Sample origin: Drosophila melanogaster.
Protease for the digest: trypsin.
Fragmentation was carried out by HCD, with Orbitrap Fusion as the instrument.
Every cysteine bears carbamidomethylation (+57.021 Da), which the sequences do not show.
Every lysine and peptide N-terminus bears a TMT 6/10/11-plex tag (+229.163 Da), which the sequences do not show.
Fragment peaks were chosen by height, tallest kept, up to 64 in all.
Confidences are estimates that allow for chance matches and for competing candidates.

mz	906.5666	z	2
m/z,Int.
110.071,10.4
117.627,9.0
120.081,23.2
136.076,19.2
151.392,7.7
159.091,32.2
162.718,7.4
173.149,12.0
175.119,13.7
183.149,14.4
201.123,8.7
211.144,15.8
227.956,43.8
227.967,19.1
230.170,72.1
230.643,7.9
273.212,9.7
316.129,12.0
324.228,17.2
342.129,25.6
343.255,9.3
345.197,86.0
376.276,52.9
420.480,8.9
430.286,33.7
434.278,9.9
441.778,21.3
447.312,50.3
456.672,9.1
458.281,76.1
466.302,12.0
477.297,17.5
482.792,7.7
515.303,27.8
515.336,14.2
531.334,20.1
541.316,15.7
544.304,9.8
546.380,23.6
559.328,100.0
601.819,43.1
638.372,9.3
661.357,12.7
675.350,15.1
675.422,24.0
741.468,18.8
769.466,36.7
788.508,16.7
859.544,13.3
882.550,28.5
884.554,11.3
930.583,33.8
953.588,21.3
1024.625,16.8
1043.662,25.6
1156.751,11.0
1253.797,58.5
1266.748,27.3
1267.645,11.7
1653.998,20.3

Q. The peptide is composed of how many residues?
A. Its length is 13 residues.

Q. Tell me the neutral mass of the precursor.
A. Multiplying (m/z − 1.00728) by 2 gives a neutral mass of 1811.119 Da.

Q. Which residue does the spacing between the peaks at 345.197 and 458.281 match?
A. A difference of 113.084 is observed; it matches leucine or isoleucine (L/I), residue mass 113.084.

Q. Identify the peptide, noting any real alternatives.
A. DLTPIIAALEVAK (confidence 99%)

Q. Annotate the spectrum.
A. 183.149 is internal PI-28; 211.144 is internal PI; 230.170 is whole tag; 324.228 is internal PII; 345.197 is b1; 376.276 is y1; 430.286 is a2; 447.312 is y2; 458.281 is b2; 466.302 is internal PIIAA; 531.334 is a3; 541.316 is b3-18; 546.380 is y3; 559.328 is b3; 638.372 is b4-18; 675.422 is y4; 741.468 is a5; 769.466 is b5; 788.508 is y5; 859.544 is y6; 882.550 is b6; 930.583 is y7; 953.588 is b7; 1024.625 is b8; 1043.662 is y8; 1156.751 is y9; 1253.797 is y10; 1266.748 is b10

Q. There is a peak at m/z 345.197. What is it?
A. At m/z 345.197: b1, corresponding to the first residue (D), charge 1+.

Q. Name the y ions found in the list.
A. y1, y2, y3, y4, y5, y6, y7, y8, y9 and y10.

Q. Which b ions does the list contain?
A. b1, b2, b3, b5, b6, b7, b8 and b10.

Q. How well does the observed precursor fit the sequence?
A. Calculated m/z 906.5660 implies an error of +0.7 ppm.